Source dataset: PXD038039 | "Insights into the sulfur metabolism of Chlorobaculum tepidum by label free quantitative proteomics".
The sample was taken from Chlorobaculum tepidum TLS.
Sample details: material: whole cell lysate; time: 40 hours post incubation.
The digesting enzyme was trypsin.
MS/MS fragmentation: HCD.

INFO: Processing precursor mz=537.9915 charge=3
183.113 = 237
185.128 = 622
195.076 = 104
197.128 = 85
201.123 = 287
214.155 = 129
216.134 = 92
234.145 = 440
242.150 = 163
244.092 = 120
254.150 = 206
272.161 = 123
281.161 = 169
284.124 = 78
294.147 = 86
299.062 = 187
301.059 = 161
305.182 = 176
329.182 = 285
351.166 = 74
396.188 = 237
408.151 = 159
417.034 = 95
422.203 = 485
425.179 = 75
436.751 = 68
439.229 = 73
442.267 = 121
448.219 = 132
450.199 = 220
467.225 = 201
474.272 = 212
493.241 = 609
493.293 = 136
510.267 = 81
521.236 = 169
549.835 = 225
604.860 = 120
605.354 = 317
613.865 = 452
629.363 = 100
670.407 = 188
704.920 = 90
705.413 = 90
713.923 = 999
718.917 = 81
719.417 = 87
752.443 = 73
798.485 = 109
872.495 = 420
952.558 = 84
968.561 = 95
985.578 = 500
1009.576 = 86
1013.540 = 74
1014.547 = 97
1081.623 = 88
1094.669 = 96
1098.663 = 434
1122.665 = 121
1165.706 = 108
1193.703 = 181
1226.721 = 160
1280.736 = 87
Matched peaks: 234.145 [y2 +SK] | 305.182 [y3 +A] | 629.363 [y6 +PNI] | 872.495 [y8 +SR] | 436.751 [y8^2] | 985.578 [y9 +L] | 493.293 [y9^2] | 1098.663 [y10 +L] | 549.835 [y10^2] | 1226.721 [y11 +Q] | 613.865 [y11^2] | 670.407 [y12^2 +L] | 713.923 [y13^2 +S] | 185.128 [b2 +AL] | 272.161 [b3 +S] | 1193.703 [b11] | 216.134 [y2-18] | 201.123 [y4-17^2] | 968.561 [y9-17] | 604.860 [y11-18^2] | 605.354 [y11-17^2] | 704.920 [y13-18^2] | 705.413 [y13-17^2] | 254.150 [b3-18] | 1165.706 [a11] | 214.155 [int. LQ-28] | 242.150 [int. LQ] | 329.182 [int. SLQ] | 442.267 [int. LSLQ]
Match: ALSLQLLSRPNIASK at M+1 (confidence 90%)
Mods: none
Molecular formula: C71H127N21O21
Bonds covered: 10 of 14
Order taken from the database: A1-L2, S8-R9, P10-N11, S14-K15